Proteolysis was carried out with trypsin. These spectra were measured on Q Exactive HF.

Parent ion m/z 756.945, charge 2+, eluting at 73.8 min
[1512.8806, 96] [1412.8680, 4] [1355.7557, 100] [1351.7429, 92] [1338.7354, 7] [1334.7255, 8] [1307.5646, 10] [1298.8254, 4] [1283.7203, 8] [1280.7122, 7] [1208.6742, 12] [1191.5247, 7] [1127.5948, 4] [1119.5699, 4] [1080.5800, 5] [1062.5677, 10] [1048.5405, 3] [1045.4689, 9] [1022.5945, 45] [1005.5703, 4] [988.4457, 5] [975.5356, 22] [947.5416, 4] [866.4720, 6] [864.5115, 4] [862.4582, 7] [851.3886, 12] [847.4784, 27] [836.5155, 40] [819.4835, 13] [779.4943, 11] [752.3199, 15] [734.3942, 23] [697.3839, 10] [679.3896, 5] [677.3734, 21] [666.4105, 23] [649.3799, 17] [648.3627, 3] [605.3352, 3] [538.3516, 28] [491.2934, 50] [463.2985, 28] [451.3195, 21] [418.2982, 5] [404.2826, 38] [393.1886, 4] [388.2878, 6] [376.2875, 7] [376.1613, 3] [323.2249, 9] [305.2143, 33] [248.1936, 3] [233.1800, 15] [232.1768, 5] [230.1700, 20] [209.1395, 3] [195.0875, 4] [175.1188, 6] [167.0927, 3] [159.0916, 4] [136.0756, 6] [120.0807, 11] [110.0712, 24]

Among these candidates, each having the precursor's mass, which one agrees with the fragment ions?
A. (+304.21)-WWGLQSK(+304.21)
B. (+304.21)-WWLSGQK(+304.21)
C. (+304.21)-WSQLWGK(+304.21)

A, (+304.21)-WWGLQSK(+304.21). Matching b and y ions: 12 for A, 6 for B and 5 for C.

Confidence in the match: 99%
Annotated peaks:
451.32  y1
538.35  y2
666.41  y3
779.49  y4
836.52  y5
1022.59  y6
491.29  b1
677.37  b2
734.39  b3
847.48  b4
975.54  b5
1062.57  b6
819.48  y5-NH3
1005.57  y6-NH3
463.30  a1
649.38  a2
947.54  a5
1512.88  p
159.09  immonium W
305.21  cleaved tag